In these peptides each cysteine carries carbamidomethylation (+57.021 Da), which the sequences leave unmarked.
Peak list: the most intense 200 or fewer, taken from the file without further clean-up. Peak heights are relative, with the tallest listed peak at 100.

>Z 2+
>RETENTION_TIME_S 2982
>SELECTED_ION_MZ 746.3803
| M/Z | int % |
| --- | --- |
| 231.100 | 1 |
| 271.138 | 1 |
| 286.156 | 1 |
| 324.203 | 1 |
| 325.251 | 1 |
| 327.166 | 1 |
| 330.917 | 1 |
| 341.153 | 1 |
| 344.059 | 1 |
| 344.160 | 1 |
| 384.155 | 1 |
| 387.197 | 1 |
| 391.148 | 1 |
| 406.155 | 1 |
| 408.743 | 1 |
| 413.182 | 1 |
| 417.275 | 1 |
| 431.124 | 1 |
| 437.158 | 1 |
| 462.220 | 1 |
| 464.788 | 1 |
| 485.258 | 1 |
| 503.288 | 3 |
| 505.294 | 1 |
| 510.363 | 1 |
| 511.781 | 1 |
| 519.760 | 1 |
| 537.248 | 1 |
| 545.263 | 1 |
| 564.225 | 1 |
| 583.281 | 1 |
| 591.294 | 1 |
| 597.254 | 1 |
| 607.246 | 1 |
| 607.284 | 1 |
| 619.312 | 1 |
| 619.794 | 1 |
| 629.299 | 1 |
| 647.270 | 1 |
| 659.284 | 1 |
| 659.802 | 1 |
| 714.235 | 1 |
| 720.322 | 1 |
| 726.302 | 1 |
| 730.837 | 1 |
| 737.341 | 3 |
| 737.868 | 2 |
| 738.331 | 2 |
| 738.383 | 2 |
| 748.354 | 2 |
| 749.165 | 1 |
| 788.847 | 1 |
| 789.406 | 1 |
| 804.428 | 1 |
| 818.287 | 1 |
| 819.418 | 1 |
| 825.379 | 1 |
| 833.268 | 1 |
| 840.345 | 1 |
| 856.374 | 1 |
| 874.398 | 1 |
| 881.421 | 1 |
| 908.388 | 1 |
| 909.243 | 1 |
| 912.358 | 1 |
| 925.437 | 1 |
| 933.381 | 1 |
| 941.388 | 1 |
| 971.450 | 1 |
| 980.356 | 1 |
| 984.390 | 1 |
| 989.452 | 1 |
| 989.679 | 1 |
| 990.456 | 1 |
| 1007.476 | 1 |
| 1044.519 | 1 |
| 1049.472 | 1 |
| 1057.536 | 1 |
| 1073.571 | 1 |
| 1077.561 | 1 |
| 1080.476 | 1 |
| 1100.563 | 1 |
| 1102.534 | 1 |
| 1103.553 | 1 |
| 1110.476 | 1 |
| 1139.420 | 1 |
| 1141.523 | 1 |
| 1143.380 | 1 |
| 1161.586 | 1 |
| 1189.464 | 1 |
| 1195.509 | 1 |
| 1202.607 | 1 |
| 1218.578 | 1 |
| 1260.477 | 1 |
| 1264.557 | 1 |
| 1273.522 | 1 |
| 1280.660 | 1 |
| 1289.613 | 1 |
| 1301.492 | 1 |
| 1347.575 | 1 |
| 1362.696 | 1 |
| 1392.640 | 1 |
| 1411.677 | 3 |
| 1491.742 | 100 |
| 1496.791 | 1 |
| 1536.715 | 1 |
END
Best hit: ERELQFADLQSR, 60%
Identified fragments: 286.156 b(2), 387.197 a(3), 503.288 y(4), 737.868 precursor-NH3++, 971.450 b(8)-H2O, 989.452 b(8), 1077.561 y(9), 1102.534 b(9), 1362.696 y(11)

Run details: The material is from Escherichia coli. Tryptic digest of E. coli proteins, SCX StageTip fractionation, LC-MS/MS on timsTOF Pro with trapped ion mobility. Sample details: run type: fraction series; extract: tryptic digest, SCX StageTip fractionation; fraction: SCX fraction 1. Proteolytic enzyme: trypsin. Note that the instrument was timsTOF Pro.